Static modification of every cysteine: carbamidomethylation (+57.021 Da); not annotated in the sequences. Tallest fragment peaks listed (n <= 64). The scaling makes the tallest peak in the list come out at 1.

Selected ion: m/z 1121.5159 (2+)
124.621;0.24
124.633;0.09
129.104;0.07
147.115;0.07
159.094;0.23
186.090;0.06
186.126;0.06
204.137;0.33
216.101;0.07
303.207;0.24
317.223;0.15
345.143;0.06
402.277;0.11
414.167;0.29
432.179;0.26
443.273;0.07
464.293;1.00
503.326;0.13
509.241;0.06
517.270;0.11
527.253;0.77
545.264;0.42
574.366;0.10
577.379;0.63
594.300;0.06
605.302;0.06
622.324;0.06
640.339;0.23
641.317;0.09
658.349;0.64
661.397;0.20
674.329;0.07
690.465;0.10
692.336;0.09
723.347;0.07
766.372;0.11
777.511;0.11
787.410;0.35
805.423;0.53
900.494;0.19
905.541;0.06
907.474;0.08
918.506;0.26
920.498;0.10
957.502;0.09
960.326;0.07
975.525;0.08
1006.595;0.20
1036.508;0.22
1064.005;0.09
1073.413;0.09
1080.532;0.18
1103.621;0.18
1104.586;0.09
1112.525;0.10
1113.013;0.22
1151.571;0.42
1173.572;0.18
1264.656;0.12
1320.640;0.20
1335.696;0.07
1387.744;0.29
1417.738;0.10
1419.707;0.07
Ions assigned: 147.115: y1 +K, 204.137: y2 +G, 303.207: y3 +V, 402.277: y4 +V, 503.326: y5 +T, 574.366: y6 +A, 661.397: y7 +S, 920.498: y9 +CV, 1080.532: y10 +C, 1151.571: y11 +A, 1264.656: y12 +I, 1335.696: y13 +A, 186.090: b2 +AN, 129.104: y1-18, 186.126: y2-18, 960.326: b9-17, 1073.413: b10-17, 159.094: immonium W
Peptide call: ANWGSDDCAIACCVSATVVGK picked at isotope +1 (90%)
Backbone bonds with an ion: 13 of 20
Stretches of unproven order: A1-N2, W3-C8, C13-V14

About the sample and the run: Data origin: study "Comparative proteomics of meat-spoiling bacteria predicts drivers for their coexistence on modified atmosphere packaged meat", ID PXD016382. Sample conditions: material: bacterial cells; medium: meat simulation medium; time: exponential growth phase. The digestion used trypsin. Acquisition details: instrument Q Exactive HF-X, fragmentation HCD.